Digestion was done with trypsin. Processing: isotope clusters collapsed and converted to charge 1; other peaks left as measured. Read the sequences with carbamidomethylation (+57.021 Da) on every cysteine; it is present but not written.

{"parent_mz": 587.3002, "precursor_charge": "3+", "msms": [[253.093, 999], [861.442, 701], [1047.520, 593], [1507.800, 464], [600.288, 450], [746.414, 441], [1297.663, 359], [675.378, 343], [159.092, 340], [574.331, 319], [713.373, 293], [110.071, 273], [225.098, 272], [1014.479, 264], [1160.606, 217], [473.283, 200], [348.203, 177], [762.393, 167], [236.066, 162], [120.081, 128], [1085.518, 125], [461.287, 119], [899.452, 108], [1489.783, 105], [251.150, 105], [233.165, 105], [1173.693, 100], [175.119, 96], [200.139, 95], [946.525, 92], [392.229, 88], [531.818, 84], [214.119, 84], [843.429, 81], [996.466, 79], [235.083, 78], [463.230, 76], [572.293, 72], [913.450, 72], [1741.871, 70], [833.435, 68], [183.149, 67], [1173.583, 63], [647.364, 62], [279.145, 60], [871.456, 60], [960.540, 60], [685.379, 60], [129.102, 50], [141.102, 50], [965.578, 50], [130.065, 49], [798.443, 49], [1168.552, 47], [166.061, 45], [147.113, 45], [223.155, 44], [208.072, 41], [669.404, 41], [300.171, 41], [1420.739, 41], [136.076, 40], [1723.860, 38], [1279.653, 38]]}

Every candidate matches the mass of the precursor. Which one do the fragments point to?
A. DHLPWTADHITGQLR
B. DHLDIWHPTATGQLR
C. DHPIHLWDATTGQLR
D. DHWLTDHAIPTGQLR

C (DHPIHLWDATTGQLR). For the b and y ions, the match counts are 7 for A, 7 for B, 17 for C and 5 for D.

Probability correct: 0.99
Marked peaks:
110.071: imm(H)
159.092: imm(W)
175.119: y1
223.155: IH-CO internal
225.098: a2
235.083: b2-H2O
251.150: IH internal
253.093: b2
300.171: LW internal
348.203: HPI internal
461.287: PIHL internal
463.230: b4
473.283: y4
572.293: y10-NH3 2+
574.331: y5
600.288: b5
647.364: PIHLW internal
675.378: y6
685.379: a6
713.373: b6
746.414: y7
762.393: PIHLWD internal
843.429: y8-H2O
861.442: y8
871.456: a7
899.452: b7
996.466: b8-H2O
1014.479: b8
1047.520: y9
1085.518: b9
1160.606: y10
1168.552: b10-H2O
1279.653: y11-H2O
1297.663: y11
1489.783: y13-H2O
1507.800: y13